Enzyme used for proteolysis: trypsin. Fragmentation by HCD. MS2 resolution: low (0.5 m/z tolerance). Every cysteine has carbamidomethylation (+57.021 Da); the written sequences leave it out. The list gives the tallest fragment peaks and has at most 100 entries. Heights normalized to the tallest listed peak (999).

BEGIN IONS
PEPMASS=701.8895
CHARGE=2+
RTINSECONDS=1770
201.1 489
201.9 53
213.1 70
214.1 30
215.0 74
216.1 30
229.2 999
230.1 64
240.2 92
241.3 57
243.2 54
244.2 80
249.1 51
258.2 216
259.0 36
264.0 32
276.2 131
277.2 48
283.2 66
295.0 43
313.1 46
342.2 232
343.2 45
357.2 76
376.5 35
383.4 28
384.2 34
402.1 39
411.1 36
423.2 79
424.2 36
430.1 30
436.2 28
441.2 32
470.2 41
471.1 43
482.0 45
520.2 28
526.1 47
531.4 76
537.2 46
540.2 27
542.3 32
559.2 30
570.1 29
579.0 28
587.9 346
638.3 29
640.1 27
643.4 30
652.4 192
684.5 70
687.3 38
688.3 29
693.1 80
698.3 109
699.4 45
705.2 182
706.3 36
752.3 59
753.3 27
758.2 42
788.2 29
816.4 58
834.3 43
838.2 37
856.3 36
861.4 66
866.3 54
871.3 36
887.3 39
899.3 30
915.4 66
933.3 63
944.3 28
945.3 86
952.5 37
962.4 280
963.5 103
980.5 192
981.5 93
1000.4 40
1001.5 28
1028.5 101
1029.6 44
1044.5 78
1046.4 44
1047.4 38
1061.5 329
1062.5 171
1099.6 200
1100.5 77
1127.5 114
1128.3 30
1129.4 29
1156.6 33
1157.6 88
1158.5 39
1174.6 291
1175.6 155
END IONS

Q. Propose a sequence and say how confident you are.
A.
- VEIVTRPANFEK, high, 99%

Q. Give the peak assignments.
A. 229.2 is b2; 201.1 is a2; 587.9 is y10++; 1061.5 is y9; 1174.6 is y10; 962.4 is y8; 342.2 is b3; 1099.6 is a10; 652.4 is y11++; 980.5 is b9; 705.2 is y6; 1062.5 is y9 isotope; 1175.6 is y10 isotope; 276.2 is y2; 1127.5 is b10; 698.3 is b6; 981.5 is b9 isotope; 1157.6 is y10-NH3; 945.3 is y8-NH3; 861.4 is y7; 866.3 is b8; 537.2 is y4; 699.4 is b6 isotope; 1158.5 is y10-NH3 isotope; 687.3 is y6-H2O; 706.3 is y6 isotope; 1156.6 is y10-H2O; 441.2 is b4; 542.3 is b5; 1128.3 is b10 isotope; 520.2 is y4-NH3

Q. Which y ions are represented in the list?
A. y2, y4, y6, y7, y8, y9, y10 and y11.

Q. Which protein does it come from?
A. Nitrogen regulatory PII-like protein (nrgB, Q07428), residues 8 to 19.

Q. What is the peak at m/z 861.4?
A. Peak at m/z 861.4, assigned y7: the last 7 residues (RPANFEK), charge 1+.